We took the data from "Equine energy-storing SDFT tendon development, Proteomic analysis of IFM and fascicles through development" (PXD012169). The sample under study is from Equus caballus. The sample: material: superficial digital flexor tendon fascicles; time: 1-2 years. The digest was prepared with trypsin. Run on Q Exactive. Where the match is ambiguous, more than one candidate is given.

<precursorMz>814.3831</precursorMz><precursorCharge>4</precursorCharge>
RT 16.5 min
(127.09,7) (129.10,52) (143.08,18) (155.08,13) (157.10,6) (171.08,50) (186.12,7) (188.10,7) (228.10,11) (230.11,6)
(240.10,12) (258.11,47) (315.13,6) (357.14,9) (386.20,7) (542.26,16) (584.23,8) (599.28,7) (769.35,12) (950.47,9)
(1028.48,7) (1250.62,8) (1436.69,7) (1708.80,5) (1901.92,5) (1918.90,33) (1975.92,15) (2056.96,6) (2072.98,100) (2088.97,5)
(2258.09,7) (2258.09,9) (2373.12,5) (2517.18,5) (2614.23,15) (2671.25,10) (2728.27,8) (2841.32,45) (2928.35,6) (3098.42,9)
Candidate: GVP(+15.99)GSP(+15.99)GGPGSDGKPGPP(+15.99)GSQGESGRP(+15.99)GPP(+15.99)GPSGPR
Conf.: 30%
Lower-ranked matches: something unlisted (confidence 70%)
Precursor neutral mass: 3253.503 Da
Assigned peaks:
2072.98 → y22
129.10 → a2
171.08 → P(+15.99)G internal
258.11 → P(+15.99)GS internal
2841.32 → y31
1918.90 → y20
143.08 → P(+15.99)G-CO internal
542.26 → PGSDGK internal
2614.23 → y28
1975.92 → y21
155.08 → GP internal
240.10 → P(+15.99)GS-H2O internal
228.10 → P(+15.99)GG internal
2671.25 → y29
950.47 → y10
3098.42 → y34
2258.09 → y24
357.14 → PGSD internal
2728.27 → y30
1250.62 → y13
186.12 → GK internal
127.09 → GP-CO internal
1436.69 → y15
1028.48 → y22-NH3++
157.10 → b2
315.13 → QGE internal
2928.35 → y32
2517.18 → y27
2373.12 → y25
1708.80 → y18